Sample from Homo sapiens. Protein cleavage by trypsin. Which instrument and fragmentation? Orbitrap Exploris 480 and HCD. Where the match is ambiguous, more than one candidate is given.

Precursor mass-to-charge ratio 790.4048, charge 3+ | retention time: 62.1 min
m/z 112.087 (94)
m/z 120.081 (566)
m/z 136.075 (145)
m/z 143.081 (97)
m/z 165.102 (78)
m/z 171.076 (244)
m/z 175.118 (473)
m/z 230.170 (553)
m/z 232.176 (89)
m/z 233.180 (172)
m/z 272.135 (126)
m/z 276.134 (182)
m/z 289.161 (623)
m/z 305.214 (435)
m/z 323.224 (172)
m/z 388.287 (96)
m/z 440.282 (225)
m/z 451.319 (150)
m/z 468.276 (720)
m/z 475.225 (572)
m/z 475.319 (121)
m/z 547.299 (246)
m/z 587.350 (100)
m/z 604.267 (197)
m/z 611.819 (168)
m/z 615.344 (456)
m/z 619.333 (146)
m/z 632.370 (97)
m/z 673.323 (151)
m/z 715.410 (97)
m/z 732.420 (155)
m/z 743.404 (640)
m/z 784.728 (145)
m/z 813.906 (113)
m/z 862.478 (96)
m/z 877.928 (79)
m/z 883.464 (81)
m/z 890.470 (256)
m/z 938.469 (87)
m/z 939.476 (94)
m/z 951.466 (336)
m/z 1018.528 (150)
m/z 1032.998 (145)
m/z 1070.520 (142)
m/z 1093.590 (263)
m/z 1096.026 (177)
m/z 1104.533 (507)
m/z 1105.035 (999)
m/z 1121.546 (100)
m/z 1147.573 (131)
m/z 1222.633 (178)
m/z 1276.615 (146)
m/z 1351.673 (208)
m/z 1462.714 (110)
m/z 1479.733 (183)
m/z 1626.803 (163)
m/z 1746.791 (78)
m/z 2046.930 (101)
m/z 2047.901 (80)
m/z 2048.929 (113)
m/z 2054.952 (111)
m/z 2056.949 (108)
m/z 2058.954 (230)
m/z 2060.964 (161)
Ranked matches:
#1 [+304.2071]-YFQFQEEGK[+304.2071]EGENR (prob. 0.99)
Modifications: a TMTpro tag on the N-terminus and a TMTpro tag on K9
Elemental formula: C93[13C]14H159N23[15N]4O33
Theoretical neutral mass: 2368.1945 Da
Precursor mass error: -0.8 ppm
Intensity explained: 62%
Cleavages seen: 11 of 13
Protein: Actin-related protein 2/3 complex subunit 2 (ARPC2, O15144)
Location: 128-141
Organism: Homo sapiens
Peak labels:
| m/z | ion |
|---|---|
| 112.087 | imm(R-NH3) |
| 120.081 | imm(F) |
| 136.075 | imm(Y) |
| 175.118 | y1 |
| 272.135 | y2-NH3 |
| 276.134 | internal FQ |
| 289.161 | y2 |
| 305.214 | tag ion |
| 440.282 | a1 |
| 468.276 | b1 |
| 475.225 | y4 |
| 547.299 | y7 2+ |
| 587.350 | a2 |
| 604.267 | y5 |
| 611.819 | y8 2+ |
| 615.344 | b2 |
| 715.410 | a3 |
| 743.404 | b3 |
| 784.728 | prec-NH3 3+ |
| 813.906 | y11 2+ |
| 862.478 | a4 |
| 877.928 | y12 2+ |
| 883.464 | b9 2+ |
| 890.470 | b4 |
| 939.476 | b10-NH3 2+ |
| 951.466 | y13 2+ |
| 1018.528 | b5 |
| 1093.590 | y7 |
| 1147.573 | b6 |
| 1222.633 | y8 |
| 1276.615 | b7 |
| 1351.673 | y9 |
| 1462.714 | y10-NH3 |
| 1479.733 | y10 |
| 1626.803 | y11 |